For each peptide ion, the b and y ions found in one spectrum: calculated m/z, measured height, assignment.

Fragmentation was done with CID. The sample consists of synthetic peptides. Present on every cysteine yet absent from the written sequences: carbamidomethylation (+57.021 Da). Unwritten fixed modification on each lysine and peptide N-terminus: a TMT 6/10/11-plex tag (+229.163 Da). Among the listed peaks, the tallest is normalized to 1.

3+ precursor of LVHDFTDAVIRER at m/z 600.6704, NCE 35
175.119 ; intensité 0.04 <y1>
230.635 ; intensité 0.11 <y3 2+>
287.177 ; intensité 0.02 <y4 2+>
290.194 ; intensité 0.04 <b3 2+>
304.162 ; intensité 0.03 <y2>
336.711 ; intensité 0.02 <y5 2+>
343.254 ; intensité 0.12 <b1>
347.708 ; intensité 0.26 <b4 2+>
372.230 ; intensité 0.76 <y6 2+>
421.242 ; intensité 0.07 <b5 2+>
429.743 ; intensité 0.03 <y7 2+>
442.323 ; intensité 0.16 <b2>
460.263 ; intensité 0.06 <y3>
471.766 ; intensité 0.08 <b6 2+>
480.267 ; intensité 0.03 <y8 2+>
529.279 ; intensité 0.24 <b7 2+>
553.801 ; intensité 1.00 <y9 2+>
564.798 ; intensité 0.18 <b8 2+>
573.347 ; intensité 0.12 <y4>
579.382 ; intensité 0.24 <b3>
611.315 ; intensité 0.03 <y10 2+>
614.332 ; intensité 0.68 <b9 2+>
670.874 ; intensité 0.02 <b10 2+>
672.415 ; intensité 0.03 <y5>
679.844 ; intensité 0.12 <y11 2+>
694.409 ; intensité 0.48 <b4>
729.378 ; intensité 0.16 <y12 2+>
743.452 ; intensité 0.10 <y6>
748.925 ; intensité 0.11 <b11 2+>
813.446 ; intensité 0.45 <b12 2+>
841.477 ; intensité 0.07 <b5>
858.479 ; intensité 0.02 <y7>
942.525 ; intensité 0.05 <b6>
1057.552 ; intensité 0.17 <b7>

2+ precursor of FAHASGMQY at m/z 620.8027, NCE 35
310.140 ; intensité 0.08 <y2>
372.206 ; intensité 0.06 <b5 2+>
377.239 ; intensité 0.01 <b1>
400.716 ; intensité 0.31 <b6 2+>
441.180 ; intensité 0.02 <y3>
448.276 ; intensité 0.06 <b2>
466.237 ; intensité 0.24 <b7 2+>
498.202 ; intensité 0.02 <y4>
530.266 ; intensité 1.00 <b8 2+>
585.335 ; intensité 0.24 <b3>
656.372 ; intensité 0.22 <b4>
743.404 ; intensité 0.12 <b5>
793.330 ; intensité 0.03 <y7>
800.425 ; intensité 0.06 <b6>
931.466 ; intensité 0.31 <b7>

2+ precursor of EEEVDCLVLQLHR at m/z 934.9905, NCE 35
312.178 ; intensité 0.04 <y2>
359.213 ; intensité 0.13 <b1>
425.262 ; intensité 0.06 <y3>
488.255 ; intensité 0.15 <b2>
553.320 ; intensité 0.08 <y4>
617.298 ; intensité 0.34 <b3>
666.405 ; intensité 0.17 <y5>
716.366 ; intensité 0.16 <b4>
755.888 ; intensité 0.01 <y12 2+>
765.473 ; intensité 0.15 <y6>
831.393 ; intensité 1.00 <b5>
847.935 ; intensité 0.07 <b12 2+>
878.557 ; intensité 0.10 <y7>
991.424 ; intensité 0.11 <b6>
1038.588 ; intensité 0.94 <y8>
1104.508 ; intensité 0.17 <b7>
1153.615 ; intensité 0.22 <y9>
1203.576 ; intensité 0.28 <b8>
1252.683 ; intensité 0.20 <y10>
1316.661 ; intensité 0.16 <b9>
1381.726 ; intensité 0.15 <y11>
1444.719 ; intensité 0.13 <b10>
1510.768 ; intensité 0.11 <y12>
1557.803 ; intensité 0.10 <b11>
1694.862 ; intensité 0.12 <b12>

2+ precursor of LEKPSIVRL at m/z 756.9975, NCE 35
288.203 ; intensité 0.02 <y2>
342.724 ; intensité 0.01 <y6 2+>
343.254 ; intensité 0.27 <b1>
387.271 ; intensité 0.06 <y3>
463.807 ; intensité 0.01 <b4 2+>
472.297 ; intensité 0.64 <b2>
500.355 ; intensité 0.05 <y4>
507.323 ; intensité 0.13 <b5 2+>
521.353 ; intensité 0.94 <y7 2+>
563.865 ; intensité 0.39 <b6 2+>
585.874 ; intensité 0.22 <y8 2+>
587.388 ; intensité 0.05 <y5>
613.400 ; intensité 0.42 <b7 2+>
684.440 ; intensité 0.78 <y6>
691.450 ; intensité 1.00 <b8 2+>
829.555 ; intensité 0.57 <b3>
926.608 ; intensité 0.01 <b4>
1013.640 ; intensité 0.04 <b5>
1041.698 ; intensité 0.70 <y7>
1126.724 ; intensité 0.10 <b6>
1170.741 ; intensité 0.41 <y8>
1225.792 ; intensité 0.18 <b7>